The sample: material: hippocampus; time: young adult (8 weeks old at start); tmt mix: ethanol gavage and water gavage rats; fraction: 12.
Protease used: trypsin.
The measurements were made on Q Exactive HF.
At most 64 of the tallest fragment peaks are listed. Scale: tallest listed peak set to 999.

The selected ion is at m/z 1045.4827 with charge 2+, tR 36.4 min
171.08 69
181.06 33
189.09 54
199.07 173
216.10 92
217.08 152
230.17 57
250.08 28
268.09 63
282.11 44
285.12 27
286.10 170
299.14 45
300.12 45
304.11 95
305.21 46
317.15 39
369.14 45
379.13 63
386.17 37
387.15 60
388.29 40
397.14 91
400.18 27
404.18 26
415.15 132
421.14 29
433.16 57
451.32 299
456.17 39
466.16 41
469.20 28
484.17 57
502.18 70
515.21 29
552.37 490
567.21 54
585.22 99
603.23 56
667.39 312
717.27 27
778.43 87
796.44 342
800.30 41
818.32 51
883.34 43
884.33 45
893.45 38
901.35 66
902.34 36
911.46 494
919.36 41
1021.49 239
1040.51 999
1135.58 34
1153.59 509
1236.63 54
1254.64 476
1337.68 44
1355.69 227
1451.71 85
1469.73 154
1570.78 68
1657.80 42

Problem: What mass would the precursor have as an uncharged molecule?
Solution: 2088.951 Da; that is (m/z − 1.00728) times 2.

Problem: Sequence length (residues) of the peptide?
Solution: The peptide has 16 residues.

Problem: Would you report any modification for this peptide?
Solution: Yes, namely a TMTpro tag on K16.

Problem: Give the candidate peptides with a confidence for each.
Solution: ESSESTNTTIEDEDTK(tmtpro) (high)

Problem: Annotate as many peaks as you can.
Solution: a2 at 189.09 | b2-H2O at 199.07 | TN internal at 216.10 | b2 at 217.08 | b3-H2O at 286.10 | TNT-H2O internal at 299.14 | b3 at 304.11 | tag ion at 305.21 | TNT internal at 317.15 | STNT internal at 404.18 | b4-H2O at 415.15 | b4 at 433.16 | y1 at 451.32 | b5-H2O at 502.18 | y2 at 552.37 | b6-H2O at 603.23 | y3 at 667.39 | b7-H2O at 717.27 | y4-H2O at 778.43 | y4 at 796.44 | b8-H2O at 818.32 | y5-H2O at 893.45 | y5 at 911.46 | b9-H2O at 919.36 | y6 at 1040.51 | y7-H2O at 1135.58 | y7 at 1153.59 | y8-H2O at 1236.63 | y8 at 1254.64 | y9-H2O at 1337.68 | y9 at 1355.69 | y10-H2O at 1451.71 | y10 at 1469.73 | y11 at 1570.78 | y12 at 1657.80